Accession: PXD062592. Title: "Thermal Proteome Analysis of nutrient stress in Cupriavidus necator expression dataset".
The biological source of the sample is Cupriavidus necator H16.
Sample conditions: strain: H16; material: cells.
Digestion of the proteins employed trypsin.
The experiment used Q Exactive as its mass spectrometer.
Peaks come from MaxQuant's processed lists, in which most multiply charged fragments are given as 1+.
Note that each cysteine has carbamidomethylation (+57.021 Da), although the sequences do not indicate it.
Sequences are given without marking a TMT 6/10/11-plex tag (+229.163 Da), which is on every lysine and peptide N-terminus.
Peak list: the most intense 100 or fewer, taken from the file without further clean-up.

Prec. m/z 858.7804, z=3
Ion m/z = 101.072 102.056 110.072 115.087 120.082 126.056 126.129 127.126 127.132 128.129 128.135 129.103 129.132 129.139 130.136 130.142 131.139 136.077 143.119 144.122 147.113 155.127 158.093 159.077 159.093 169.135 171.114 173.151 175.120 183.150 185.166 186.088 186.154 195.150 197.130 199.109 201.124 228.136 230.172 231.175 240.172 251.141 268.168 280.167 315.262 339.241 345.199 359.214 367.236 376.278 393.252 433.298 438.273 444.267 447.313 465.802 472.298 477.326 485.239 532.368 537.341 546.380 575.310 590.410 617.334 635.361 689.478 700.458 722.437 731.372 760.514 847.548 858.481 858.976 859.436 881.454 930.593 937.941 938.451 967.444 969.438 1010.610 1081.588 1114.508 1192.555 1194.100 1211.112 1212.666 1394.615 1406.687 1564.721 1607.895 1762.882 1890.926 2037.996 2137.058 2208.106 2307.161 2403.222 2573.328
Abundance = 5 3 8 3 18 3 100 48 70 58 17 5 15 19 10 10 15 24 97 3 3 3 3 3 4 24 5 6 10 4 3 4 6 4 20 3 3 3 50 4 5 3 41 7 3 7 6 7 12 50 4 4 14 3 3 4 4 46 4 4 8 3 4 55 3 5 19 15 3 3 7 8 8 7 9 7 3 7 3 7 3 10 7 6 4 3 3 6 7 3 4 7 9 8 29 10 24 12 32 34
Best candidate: DVMYNDFIVVGPASDPAGVK plus a sodium ion in place of a proton (+21.982 Da), site not determined
Confidence: 0.40
Annotated peaks: 120.08 (immonium F); 126.13 (tag reporter); 127.13 (tag reporter); 127.13 (tag reporter); 128.13 (tag reporter); 128.14 (tag reporter); 129.13 (tag reporter); 129.14 (tag reporter); 130.14 (tag reporter); 130.14 (tag reporter); 131.14 (tag reporter); 136.08 (immonium Y); 230.17 (intact tag); 231.18 (intact tag M+1); 345.20 (b1); 376.28 (y1); 444.27 (b2); 532.37 (y3); 575.31 (b3); 700.46 (y5); 967.44 (b6); 1114.51 (b7); 1607.90 (y14)